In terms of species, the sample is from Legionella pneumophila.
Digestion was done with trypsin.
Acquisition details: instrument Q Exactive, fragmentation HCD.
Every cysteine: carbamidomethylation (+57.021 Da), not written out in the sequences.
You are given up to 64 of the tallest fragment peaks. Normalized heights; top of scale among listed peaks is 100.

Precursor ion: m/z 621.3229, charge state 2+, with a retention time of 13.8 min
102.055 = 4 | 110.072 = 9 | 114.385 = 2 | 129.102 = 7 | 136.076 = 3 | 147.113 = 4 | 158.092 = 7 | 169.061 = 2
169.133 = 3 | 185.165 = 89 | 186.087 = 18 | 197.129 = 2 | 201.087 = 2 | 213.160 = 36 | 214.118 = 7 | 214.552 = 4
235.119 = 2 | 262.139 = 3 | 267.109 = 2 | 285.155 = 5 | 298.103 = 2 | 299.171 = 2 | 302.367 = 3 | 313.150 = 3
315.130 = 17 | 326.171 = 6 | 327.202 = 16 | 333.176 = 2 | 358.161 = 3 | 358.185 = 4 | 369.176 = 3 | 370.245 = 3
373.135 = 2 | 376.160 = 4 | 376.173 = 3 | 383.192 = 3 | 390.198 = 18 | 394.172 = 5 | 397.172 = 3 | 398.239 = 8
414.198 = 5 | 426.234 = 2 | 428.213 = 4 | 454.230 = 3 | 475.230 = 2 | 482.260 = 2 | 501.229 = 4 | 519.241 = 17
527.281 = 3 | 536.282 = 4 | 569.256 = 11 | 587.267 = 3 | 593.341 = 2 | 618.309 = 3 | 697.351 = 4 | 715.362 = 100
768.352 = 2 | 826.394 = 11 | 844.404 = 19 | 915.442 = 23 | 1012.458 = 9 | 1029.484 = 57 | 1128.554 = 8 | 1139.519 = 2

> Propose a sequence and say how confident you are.
IVNAEPVEGADK (confidence 99%)

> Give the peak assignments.
102.055 (immonium E) | 129.102 (y1-H2O) | 147.113 (y1) | 158.092 (int(NA-CO)) | 169.133 (int(PV-CO)) | 185.165 (a2) | 186.087 (int(NA)) | 197.129 (int(PV)) | 201.087 (int(AE)) | 213.160 (b2) | 214.118 (int(VN)) | 262.139 (y2) | 285.155 (int(VNA)) | 315.130 (int(NAE)) | 326.171 (int(EPV)) | 327.202 (b3) | 333.176 (y3) | 358.185 (y7++) | 370.245 (a4) | 373.135 (int(EGAD)) | 383.192 (int(PVEG)) | 390.198 (y4) | 398.239 (b4) | 414.198 (int(VNAE)) | 454.230 (int(PVEGA)) | 501.229 (y5-H2O) | 519.241 (y5) | 527.281 (b5) | 569.256 (int(PVEGAD)) | 618.309 (y6) | 697.351 (y7-H2O) | 715.362 (y7) | 826.394 (y8-H2O) | 844.404 (y8) | 915.442 (y9) | 1012.458 (y10-NH3) | 1029.484 (y10) | 1128.554 (y11)